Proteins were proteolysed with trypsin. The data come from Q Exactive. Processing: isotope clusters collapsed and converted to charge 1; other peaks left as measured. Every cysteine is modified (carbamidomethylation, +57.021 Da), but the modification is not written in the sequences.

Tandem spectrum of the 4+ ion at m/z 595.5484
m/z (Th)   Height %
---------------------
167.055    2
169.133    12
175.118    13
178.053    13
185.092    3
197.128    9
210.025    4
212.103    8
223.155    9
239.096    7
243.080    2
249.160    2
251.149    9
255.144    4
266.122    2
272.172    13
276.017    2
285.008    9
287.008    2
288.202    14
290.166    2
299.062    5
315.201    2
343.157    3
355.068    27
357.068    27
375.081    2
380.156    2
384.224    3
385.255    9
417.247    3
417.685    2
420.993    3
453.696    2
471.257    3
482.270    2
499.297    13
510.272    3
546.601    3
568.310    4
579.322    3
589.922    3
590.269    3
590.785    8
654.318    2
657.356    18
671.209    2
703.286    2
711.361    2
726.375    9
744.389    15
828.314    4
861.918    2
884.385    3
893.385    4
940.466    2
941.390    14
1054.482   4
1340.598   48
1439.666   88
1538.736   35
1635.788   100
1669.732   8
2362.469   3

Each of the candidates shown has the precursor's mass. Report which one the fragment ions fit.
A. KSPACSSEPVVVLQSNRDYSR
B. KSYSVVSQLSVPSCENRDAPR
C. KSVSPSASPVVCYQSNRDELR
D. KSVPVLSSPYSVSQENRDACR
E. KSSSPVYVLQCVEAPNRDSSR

The peptide is KSVSPSASPVVCYQSNRDELR (C). Matched b and y ions: 2 for A, 2 for B, 12 for C, 2 for D and 1 for E.

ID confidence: very strong
Peak identities: 169.133 = int. PV-28, 175.118 = y1, 185.092 = int. SP, 197.128 = int. PV, 288.202 = y2, 315.201 = b3, 384.224 = b4-18, 417.247 = y3, 568.310 = b6-18, 590.785 = y9^2, 657.356 = b7, 726.375 = b8-18, 744.389 = b8, 861.918 = y14^2, 1340.598 = y10, 1439.666 = y11, 1538.736 = y12, 1635.788 = y13